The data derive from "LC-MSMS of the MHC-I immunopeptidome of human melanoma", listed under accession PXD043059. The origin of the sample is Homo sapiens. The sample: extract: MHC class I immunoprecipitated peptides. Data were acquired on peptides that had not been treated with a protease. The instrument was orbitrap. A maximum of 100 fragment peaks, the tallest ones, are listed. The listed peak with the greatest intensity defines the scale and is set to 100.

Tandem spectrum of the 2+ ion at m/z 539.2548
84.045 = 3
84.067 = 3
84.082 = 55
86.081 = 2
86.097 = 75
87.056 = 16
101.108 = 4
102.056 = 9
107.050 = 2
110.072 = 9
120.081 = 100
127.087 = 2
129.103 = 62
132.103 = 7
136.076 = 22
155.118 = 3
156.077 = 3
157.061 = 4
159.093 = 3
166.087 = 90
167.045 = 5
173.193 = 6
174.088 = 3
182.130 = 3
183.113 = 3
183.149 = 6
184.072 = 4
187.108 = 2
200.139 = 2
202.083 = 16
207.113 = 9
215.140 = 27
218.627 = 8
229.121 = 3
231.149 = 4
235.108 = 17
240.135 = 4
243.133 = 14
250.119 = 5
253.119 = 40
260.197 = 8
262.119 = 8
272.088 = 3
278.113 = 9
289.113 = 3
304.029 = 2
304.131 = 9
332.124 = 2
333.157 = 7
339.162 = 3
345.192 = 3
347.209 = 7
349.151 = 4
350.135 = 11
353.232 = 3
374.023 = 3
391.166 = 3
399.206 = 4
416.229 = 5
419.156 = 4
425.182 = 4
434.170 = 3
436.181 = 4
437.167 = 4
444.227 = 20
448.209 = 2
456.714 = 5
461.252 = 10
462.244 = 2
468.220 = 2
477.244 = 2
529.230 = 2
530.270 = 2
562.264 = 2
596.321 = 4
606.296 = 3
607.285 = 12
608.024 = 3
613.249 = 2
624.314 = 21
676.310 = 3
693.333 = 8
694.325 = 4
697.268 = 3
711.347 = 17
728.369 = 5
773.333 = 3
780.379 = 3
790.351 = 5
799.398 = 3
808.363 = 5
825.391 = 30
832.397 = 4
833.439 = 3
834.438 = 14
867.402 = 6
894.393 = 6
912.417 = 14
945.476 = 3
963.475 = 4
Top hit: KAFNYSNSF, 0.99
Mods: none
Formula: C50H68N12O15
Theoretical neutral mass: 1076.4927 Da
Mass error: +2.2 ppm
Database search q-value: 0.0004
Protein: Zinc finger protein 426 (ZNF426, Q9BUY5)
Location: 315-323
Neutral mass: 1076.495 Da
Order taken from the database: K1-A2
Peaks accounted for: 84.08 = immonium K-NH3, 87.06 = immonium N, 101.11 = a1, 120.08 = immonium F, 136.08 = immonium Y, 166.09 = y1, 174.09 = SN-CO internal, 182.13 = b2-H2O, 183.11 = b2-NH3, 184.07 = SN-H2O internal, 200.14 = b2, 202.08 = SN internal, 235.11 = y2-H2O, 250.12 = NY-CO internal, 253.12 = y2, 262.12 = FN internal, 278.11 = NY internal, 289.11 = SNS internal, 333.16 = AFN internal, 347.21 = b3, 349.15 = y3-H2O, 350.14 = y3-NH3, 425.18 = FNY internal, 436.18 = y4-H2O, 437.17 = y4-NH3, 444.23 = b4-NH3, 456.71 = b8++, 461.25 = b4, 596.32 = a5, 607.29 = b5-NH3, 624.31 = b5, 693.33 = b6-H2O, 694.33 = b6-NH3, 711.35 = b6, 808.36 = b7-NH3, 825.39 = b7, 912.42 = b8